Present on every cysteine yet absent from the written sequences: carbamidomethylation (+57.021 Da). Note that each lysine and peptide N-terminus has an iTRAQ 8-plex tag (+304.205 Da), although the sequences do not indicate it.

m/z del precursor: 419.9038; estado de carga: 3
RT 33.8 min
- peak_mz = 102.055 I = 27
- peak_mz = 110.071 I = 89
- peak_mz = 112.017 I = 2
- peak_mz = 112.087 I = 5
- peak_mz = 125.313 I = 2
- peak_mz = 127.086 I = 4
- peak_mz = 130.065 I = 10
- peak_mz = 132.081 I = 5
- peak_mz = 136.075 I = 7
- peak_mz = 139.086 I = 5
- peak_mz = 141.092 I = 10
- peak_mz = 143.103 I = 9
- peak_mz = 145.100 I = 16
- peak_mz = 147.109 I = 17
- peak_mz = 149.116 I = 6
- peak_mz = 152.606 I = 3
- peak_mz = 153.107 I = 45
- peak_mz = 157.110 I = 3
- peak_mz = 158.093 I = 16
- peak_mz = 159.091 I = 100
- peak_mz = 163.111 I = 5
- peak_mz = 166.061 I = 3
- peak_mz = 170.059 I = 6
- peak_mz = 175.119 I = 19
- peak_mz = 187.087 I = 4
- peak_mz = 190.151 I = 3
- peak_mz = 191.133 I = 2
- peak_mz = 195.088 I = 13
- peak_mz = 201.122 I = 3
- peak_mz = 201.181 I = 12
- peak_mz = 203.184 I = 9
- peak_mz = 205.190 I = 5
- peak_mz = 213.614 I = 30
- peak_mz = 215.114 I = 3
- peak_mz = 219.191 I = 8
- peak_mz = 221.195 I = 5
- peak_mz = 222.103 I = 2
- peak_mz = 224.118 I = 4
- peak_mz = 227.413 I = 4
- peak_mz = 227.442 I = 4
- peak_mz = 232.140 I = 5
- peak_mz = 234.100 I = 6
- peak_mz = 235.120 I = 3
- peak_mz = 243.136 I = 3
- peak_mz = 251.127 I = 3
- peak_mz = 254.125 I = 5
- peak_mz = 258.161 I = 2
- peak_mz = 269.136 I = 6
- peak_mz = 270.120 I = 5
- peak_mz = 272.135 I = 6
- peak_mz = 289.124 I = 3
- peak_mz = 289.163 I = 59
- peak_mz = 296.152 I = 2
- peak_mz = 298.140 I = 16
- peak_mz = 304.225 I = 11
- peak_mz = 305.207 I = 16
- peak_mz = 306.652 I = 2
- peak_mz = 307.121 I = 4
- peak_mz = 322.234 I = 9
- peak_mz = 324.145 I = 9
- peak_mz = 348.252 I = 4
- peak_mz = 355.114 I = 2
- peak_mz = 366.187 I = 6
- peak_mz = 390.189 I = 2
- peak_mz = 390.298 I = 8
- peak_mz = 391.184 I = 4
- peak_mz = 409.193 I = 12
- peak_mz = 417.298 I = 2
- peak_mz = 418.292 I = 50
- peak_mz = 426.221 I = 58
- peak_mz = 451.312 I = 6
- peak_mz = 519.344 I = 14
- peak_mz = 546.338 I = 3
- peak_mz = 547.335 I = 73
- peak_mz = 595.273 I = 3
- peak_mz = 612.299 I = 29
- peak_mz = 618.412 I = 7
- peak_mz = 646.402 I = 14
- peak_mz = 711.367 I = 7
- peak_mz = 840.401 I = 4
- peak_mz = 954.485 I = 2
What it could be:
1. LEVWHGGR (confident)
PTMs: only the fixed ones | Chemical formula: C50[13C]7H88N17[15N]O14 | Theoretical neutral mass: 1256.6933 Da | Precursor mass error: -2.9 ppm | Intensity explained: 68% | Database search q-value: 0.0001 | Measured neutral mass: 1256.690 Da | Residues whose order the peaks leave open: none
Peak labels: 102.055 imm(E), 110.071 imm(H), 112.087 imm(R-NH3), 157.110 y1-H2O, 158.093 y1-NH3, 159.091 imm(W), 175.119 y1, 195.088 internal-HG, 213.614 y4(2+), 215.114 y2-NH3, 232.140 y2, 272.135 y3-NH3, 289.163 y3, 296.152 internal-WH-CO, 298.140 y5-NH3(2+), 306.652 y5(2+), 324.145 internal-WH, 390.298 a1, 409.193 y4-NH3, 418.292 b1, 426.221 y4, 519.344 a2, 547.335 b2, 595.273 y5-NH3, 612.299 y5, 618.412 a3, 646.402 b3, 711.367 y6, 840.401 y7

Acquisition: The biological material was derived from Capra hircus. Recorded for this sample: strain: Anhui white goat; material: ovary; itraq mix: prepubertal and pubertal ovaries. The peptides result from digestion with trypsin. Mass spectrometer used: Q Exactive HF.